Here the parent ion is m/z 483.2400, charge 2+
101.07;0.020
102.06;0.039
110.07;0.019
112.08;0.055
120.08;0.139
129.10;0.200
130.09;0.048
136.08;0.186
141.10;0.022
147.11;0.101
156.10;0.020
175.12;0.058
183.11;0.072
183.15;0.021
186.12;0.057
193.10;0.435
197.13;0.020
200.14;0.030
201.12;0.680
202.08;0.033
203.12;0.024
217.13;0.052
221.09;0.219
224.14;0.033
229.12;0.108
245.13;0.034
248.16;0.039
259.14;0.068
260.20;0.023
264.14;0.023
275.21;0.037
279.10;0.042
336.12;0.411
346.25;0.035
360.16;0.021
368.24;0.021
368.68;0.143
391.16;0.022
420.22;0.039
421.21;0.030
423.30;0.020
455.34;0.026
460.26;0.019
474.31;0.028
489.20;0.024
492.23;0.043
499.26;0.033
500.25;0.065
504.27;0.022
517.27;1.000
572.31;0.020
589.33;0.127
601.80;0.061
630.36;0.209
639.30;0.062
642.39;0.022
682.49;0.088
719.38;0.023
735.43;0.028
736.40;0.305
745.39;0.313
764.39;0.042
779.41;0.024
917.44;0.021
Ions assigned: 136.08 [imm(Y)], 175.12 [y(1)], 193.10 [a(2)], 201.12 [int(DL-CO)], 221.09 [b(2)], 229.12 [int(DL)], 259.14 [y(5)++], 279.10 [int(YD)], 336.12 [b(3)], 420.22 [y(4)], 499.26 [y(5)-H2O], 500.25 [y(5)-NH3], 517.27 [y(5)], 630.36 [y(6)], 745.39 [y(7)]
Top candidate: GYDLPSSAR
ID confidence: secure, 99%
Modified residues: none
Formula: C41H64N12O15
Calculated monoisotopic mass: 964.4614 Da
Intensity explained: 61%
Protein match: TatD DNase family protein (SAMN02745219_02115, A0A1M6HVH7)
Neutral mass: 964.465 Da
Cleavage: one end was not made by the enzyme

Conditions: Organism of origin: Desulfofundulus sp. TPOSR. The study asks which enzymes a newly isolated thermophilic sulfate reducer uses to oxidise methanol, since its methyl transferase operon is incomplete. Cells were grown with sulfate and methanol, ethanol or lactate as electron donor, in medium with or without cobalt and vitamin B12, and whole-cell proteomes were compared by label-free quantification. Conditions of this sample: strain: TPOSR (DSM 110707); genome: GCF_011393055.1; material: cells; treatment: lactate (20 mM) as electron donor; time: mid-exponential phase. Cleaved with trypsin. Instrument: Orbitrap Exploris 480, HCD.